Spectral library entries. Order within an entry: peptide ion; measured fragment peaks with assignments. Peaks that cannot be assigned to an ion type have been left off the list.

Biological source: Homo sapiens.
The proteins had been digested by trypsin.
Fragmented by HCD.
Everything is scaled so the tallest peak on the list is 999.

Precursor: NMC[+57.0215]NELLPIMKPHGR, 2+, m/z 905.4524
175.118 (81) y1
218.095 (57) a2
232.140 (23) y2
246.089 (53) b2
342.182 (21) internal PIM
449.222 (27) y4-NH3
466.251 (407) y4
594.345 (100) y5
725.389 (88) y6
896.429 (79) p-H2O 2+
896.942 (59) p-NH3 2+
935.522 (999) y8
1048.610 (213) y9
1161.685 (78) y10
1162.687 (101) y10 13C
1404.764 (26) y12
Estimated confidence: 0.99

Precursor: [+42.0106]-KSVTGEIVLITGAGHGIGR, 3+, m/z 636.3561
110.072 (410) immonium H
143.119 (376) a1
171.114 (443) b1
175.120 (734) y1
258.147 (144) b2
596.329 (152) y6
667.365 (148) y7
724.385 (628) y8
825.434 (999) y9
938.520 (496) y10
1051.598 (326) y11
1052.602 (378) y11 13C
Estimated confidence: 0.90

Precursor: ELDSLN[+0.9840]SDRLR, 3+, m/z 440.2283
102.056 (67) a1
112.088 (49) immonium R-NH3
158.093 (62) y1-NH3
173.130 (220) internal SL-CO
175.072 (156) internal DS-CO
175.120 (385) y1
183.114 (40) internal SL-H2O
201.124 (121) internal SL
203.067 (115) internal DS
215.140 (302) a2
222.657 (425) y3 2+
225.125 (255) b2-H2O
229.118 (57) internal LD
280.170 (43) y4 2+
288.204 (90) y2
323.687 (999) y5 2+
340.152 (54) b3-H2O
372.195 (45) y6-H2O 2+
372.688 (55) y6-NH3 2+
381.201 (380) y6 2+
437.743 (290) y7 2+
444.306 (44) y3
472.254 (70) y8-H2O 2+
481.259 (749) y8 2+
529.768 (169) y9-H2O 2+
538.773 (626) y9 2+
542.308 (48) y4-NH3
629.340 (106) y5-NH3
744.368 (133) y6-NH3
Estimated confidence: 0.99